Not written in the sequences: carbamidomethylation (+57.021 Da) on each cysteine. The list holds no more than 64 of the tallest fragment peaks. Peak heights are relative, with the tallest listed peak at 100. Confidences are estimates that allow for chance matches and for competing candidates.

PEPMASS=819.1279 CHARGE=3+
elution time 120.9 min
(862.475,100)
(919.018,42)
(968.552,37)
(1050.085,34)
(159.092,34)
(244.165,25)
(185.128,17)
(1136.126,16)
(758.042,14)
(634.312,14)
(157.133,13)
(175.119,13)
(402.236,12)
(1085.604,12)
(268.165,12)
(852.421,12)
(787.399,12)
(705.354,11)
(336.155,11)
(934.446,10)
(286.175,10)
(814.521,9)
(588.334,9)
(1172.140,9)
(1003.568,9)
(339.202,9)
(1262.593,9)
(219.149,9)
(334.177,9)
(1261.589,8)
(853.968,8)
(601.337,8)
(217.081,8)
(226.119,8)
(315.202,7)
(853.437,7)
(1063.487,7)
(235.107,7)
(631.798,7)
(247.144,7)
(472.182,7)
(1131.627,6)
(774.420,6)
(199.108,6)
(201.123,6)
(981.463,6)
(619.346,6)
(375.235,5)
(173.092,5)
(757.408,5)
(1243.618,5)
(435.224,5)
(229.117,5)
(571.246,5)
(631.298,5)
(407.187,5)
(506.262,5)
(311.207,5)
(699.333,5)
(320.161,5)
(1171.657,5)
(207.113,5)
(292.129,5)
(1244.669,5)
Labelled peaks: y1 = 175.119, y3 = 375.235, y7 = 814.521, y14²⁺ = 757.408, y16²⁺ = 862.475, y17²⁺ = 919.018, y18²⁺ = 968.552, y19²⁺ = 1050.085, y20²⁺ = 1085.604, y21²⁺ = 1136.126, b2 = 185.128, b3 = 286.175, b6 = 619.346, y16-NH3²⁺ = 853.968, b3-H2O = 268.165, b4-H2O = 339.202, b6-H2O = 601.337, a2 = 157.133, internal AT = 173.092, internal LS = 201.123, internal AY-CO = 207.113, internal AY = 235.107, internal AYV = 334.177, internal TAY = 336.155, internal TAYV = 435.224
Likeliest peptide: IATAYVLPLGGRGQEDVVQLLSR [0.99]
Modified residues: none; Mass error: +1.0 ppm; Explained intensity: 54%; Bonds covered: 10 of 22; Source protein: Ribosome-binding factor A (rbfA, Q5LLT6); Location: 59-81; Protein's organism: Ruegeria pomeroyi; Order not shown by the fragments: I1-A2, P8-L9, G10-D16, V17-L20, L21-S22
Likely also present: TDWSVFVEDNPTECWSVSAPK, charge 3, m/z 818.70; its peaks: b2 = 217.081, y2 = 244.165, y3 = 315.202, y4 = 402.236, y6 = 588.334, y8 = 934.446, y9 = 1063.487, y11 = 1261.589

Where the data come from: The study's record names Alteromonas macleodii and Ruegeria pomeroyi DSS-3. Recorded for this sample: strain: DSS-3; material: cells; medium: glucose + acetate. Enzyme used for proteolysis: trypsin. Analysis was carried out on Orbitrap Fusion.